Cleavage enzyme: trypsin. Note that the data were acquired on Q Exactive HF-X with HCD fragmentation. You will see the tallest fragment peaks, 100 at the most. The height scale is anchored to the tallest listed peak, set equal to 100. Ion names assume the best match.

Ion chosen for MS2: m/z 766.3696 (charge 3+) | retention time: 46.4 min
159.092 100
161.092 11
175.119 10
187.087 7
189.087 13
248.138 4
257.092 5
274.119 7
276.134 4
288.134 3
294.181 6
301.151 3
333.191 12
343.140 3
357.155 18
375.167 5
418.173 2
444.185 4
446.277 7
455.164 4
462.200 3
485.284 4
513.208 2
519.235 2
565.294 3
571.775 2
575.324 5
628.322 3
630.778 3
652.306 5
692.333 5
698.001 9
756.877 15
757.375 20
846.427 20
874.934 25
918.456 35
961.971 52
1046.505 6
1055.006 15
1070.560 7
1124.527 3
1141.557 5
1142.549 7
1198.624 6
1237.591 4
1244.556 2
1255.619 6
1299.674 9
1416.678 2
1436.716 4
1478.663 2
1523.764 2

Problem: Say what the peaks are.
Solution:
159.092,imm W
961.971,y18++
918.456,y17++
874.934,y16++
846.427,y15++
357.155,b3-H2O
1055.006,y19++
189.087,b2
333.191,y2
161.092,a2
1299.674,y11
446.277,y3
1070.560,y9
274.119,internal WS
1046.505,y19-NH3++
1198.624,y10
375.167,b3
575.324,y4
444.185,b4-H2O
1436.716,y12
288.134,internal TW
301.151,internal TQA
462.200,b4
1523.764,y13
418.173,internal WSSG

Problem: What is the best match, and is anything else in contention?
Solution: STWSSGPASHTQASLSHELWK [0.99]

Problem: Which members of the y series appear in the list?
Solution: y2, y3, y4, y9, y10, y11, y12, y13, y15, y16, y17, y18 and y19.

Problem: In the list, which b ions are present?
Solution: b2, b3 and b4.

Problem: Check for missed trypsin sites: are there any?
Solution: No.